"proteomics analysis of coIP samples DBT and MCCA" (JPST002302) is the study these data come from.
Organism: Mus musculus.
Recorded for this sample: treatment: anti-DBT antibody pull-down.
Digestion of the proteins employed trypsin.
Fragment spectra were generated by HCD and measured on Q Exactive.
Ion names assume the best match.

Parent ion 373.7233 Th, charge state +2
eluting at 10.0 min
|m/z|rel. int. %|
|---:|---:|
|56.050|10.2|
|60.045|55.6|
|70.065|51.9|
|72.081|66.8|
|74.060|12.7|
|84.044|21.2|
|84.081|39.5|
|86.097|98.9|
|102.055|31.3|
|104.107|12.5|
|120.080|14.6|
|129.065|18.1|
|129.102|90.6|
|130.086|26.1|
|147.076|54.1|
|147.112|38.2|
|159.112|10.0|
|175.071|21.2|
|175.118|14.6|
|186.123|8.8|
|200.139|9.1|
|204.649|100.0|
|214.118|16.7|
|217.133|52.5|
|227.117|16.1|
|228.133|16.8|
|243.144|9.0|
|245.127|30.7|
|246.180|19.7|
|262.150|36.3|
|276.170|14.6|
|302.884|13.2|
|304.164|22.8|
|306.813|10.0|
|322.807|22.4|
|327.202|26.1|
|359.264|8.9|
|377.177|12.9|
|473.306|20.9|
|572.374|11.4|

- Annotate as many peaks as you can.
  147.11 is y1 +K, 246.18 is y2 +V, 359.26 is y3 +L, 473.31 is y4 +N, 572.37 is y5 +V, 175.07 is b2 +SS, 129.10 is y1-H2O, 130.09 is y1-NH3, 60.05 is a1, 147.08 is a2, 327.20 is int VNL, 72.08 is imm V, 84.08 is imm K-NH3, 86.10 is imm L/I

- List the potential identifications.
  SSVNLVK [0.99]

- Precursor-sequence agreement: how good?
  We calculate m/z 373.7240, so the error is -1.8 ppm.